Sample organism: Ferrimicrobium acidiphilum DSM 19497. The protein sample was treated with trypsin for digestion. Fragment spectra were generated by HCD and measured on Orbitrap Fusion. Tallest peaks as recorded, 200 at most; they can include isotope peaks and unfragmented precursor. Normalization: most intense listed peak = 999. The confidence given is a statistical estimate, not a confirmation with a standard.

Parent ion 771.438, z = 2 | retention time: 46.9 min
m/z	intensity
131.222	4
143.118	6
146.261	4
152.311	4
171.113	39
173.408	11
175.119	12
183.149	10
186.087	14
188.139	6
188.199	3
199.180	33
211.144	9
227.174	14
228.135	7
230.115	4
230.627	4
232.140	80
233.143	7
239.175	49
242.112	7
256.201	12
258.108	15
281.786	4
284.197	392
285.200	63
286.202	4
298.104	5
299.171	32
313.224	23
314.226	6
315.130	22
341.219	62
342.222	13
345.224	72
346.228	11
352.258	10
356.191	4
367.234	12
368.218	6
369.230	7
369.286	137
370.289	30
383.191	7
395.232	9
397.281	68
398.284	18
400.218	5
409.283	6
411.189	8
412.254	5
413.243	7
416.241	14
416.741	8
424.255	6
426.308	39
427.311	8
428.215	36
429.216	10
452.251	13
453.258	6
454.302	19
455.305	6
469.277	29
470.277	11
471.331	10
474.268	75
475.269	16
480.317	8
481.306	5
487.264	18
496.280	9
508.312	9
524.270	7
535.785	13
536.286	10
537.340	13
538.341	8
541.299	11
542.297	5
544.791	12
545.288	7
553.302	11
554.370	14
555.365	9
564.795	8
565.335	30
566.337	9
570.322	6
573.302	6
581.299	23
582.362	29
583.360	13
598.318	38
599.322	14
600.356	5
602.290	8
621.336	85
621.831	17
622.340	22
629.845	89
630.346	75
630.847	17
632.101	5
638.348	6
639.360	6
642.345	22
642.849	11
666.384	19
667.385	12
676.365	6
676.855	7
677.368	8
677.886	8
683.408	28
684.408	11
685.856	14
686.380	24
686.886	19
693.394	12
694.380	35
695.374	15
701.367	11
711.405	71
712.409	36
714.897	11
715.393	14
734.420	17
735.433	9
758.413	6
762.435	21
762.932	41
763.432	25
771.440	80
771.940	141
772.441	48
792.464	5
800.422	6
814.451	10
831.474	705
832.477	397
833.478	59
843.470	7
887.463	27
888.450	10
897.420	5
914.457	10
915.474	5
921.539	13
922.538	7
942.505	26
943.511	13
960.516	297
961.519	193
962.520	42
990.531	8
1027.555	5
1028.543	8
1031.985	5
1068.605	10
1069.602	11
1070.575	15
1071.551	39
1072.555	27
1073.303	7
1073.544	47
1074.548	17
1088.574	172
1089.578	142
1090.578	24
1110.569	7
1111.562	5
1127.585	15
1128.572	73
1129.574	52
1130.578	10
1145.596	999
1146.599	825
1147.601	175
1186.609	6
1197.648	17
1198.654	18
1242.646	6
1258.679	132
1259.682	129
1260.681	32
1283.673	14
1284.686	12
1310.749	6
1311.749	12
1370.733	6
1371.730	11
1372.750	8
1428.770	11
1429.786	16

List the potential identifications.
LGLIGQEPLFEIGR, confident, 99%

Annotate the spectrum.
a2: 143.118
b2: 171.113
y1: 175.119
int PL-CO: 183.149
int GQ: 186.087
int LI-CO: 199.180
int PL: 211.144
int LI: 227.174
int QE-CO: 230.115
y2: 232.140
y2 isotope: 233.143
a3: 256.201
int QE: 258.108
b3: 284.197
b3 isotope: 285.200
b3 2nd isotope: 286.202
int IGQ: 299.171
int GQE: 315.130
int GLIG: 341.219
int GLIG isotope: 342.222
y3: 345.224
y3 isotope: 346.228
a4: 369.286
a4 isotope: 370.289
b4: 397.281
b4 isotope: 398.284
int LIGQ: 412.254
y7++: 416.241
y7++ isotope: 416.741
a5: 426.308
a5 isotope: 427.311
int IGQE: 428.215
int IGQE isotope: 429.216
b5: 454.302
b5 isotope: 455.305
y4: 474.268
y4 isotope: 475.269
y9-H2O++: 535.785
y9-H2O++ isotope: 536.286
y9++: 544.791
y9++ isotope: 545.288
a6: 554.370
b6-NH3: 565.335
b6-NH3 isotope: 566.337
y10++: 573.302
b6: 582.362
b6 isotope: 583.360
y5: 621.336
y5 isotope: 622.340
y11++: 629.845
y11++ isotope: 630.346
y11++ 2nd isotope: 630.847
a7: 683.408
a7 isotope: 684.408
y12++: 686.380
y12++ isotope: 686.886
b7-H2O: 693.394
b7-NH3: 694.380
b7: 711.405
b7 isotope: 712.409
y13++: 714.897
y13++ isotope: 715.393
y6: 734.420
precursor-H2O++: 762.435
precursor-NH3++: 762.932
precursor-NH3++ isotope: 763.432
precursor++: 771.440
precursor++ isotope: 771.940
precursor++ 2nd isotope: 772.441
y7-NH3: 814.451
y7: 831.474
y7 isotope: 832.477
y7 2nd isotope: 833.478
b9: 921.539
b9 isotope: 922.538
y8-H2O: 942.505
y8-H2O isotope: 943.511
y8: 960.516
y8 isotope: 961.519
y8 2nd isotope: 962.520
b10: 1068.605
b10 isotope: 1069.602
y9-NH3: 1071.551
y9-NH3 isotope: 1072.555
y9: 1088.574
y9 isotope: 1089.578
y9 2nd isotope: 1090.578
y10-H2O: 1127.585
y10-NH3: 1128.572
y10-NH3 isotope: 1129.574
y10-NH3 2nd isotope: 1130.578
y10: 1145.596
y10 isotope: 1146.599
y10 2nd isotope: 1147.601
b11: 1197.648
b11 isotope: 1198.654
y11: 1258.679
y11 isotope: 1259.682
y11 2nd isotope: 1260.681

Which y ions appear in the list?
y1, y2, y3, y4, y5, y6, y7, y8, y9, y10, y11, y12 and y13.

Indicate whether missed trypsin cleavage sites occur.
Count: 0.

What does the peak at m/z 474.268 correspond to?
m/z 474.268 is assigned as y4, that is, the last 4 residues (EIGR), charge 1+.